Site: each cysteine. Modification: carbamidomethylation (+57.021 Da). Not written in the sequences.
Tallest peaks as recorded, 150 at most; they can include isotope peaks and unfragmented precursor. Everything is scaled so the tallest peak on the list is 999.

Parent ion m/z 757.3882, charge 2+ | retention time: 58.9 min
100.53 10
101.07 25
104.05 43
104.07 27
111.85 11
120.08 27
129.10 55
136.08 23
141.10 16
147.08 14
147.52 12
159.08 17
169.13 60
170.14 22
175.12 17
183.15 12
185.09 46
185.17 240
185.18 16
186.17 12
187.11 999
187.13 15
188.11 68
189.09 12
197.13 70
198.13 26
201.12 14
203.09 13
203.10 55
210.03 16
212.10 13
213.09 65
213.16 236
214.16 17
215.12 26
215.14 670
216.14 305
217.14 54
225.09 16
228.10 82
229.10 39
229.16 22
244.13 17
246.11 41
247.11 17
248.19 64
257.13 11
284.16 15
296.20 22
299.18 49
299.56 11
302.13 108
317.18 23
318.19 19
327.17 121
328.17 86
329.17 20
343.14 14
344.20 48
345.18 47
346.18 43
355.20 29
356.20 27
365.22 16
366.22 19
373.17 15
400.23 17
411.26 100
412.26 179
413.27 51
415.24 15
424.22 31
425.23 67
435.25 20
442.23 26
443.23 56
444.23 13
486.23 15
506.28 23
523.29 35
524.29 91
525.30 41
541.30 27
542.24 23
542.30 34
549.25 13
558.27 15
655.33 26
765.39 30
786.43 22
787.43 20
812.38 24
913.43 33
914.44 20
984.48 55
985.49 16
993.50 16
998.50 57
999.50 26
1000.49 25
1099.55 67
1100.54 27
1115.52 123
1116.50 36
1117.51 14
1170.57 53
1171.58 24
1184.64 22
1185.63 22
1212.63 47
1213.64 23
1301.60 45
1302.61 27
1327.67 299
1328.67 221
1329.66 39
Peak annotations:
187.11	y2 +PA
302.13	y3 +D
1170.57	y11
1301.60	y12 +M
213.16	b2 +VL
344.20	b3 +M
415.24	b4 +A
786.43	b7 +TNR
998.50	b9 +PD
1099.55	b10 +T
1212.63	b11 +L
1327.67	b12 +D
655.33	b12-H2O++
185.17	a2
1184.64	a11
185.09	internal PD-CO
197.13	internal TL-H2O
213.09	internal PD
215.14	internal TL
443.23	internal ATNR
104.05	imm. M
186.17	a2 13C
188.11	y2 13C
198.13	internal TL-H2O 13C
214.16	b2 13C
787.43	b7 13C
999.50	b9 13C
1100.54	b10 13C
1171.58	y11 13C
1213.64	b11 13C
1302.61	y12 13C
1328.67	b12 13C
Best candidate: VLMATNRPDTLDPA
Confidence: almost certain
Precursor error: +0.8 ppm
Share of listed intensity explained: 55%
Bonds covered: 8 of 13
Peptide ends: one end was not made by the enzyme
Residues whose order the peaks leave open: V1-L2, T5-R7, P8-D9, P13-A14

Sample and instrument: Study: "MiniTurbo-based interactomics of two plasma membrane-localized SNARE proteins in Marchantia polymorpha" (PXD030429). Species: Marchantia polymorpha. Proteins were proteolysed with trypsin. Precursors were fragmented using HCD; instrument: Q Exactive.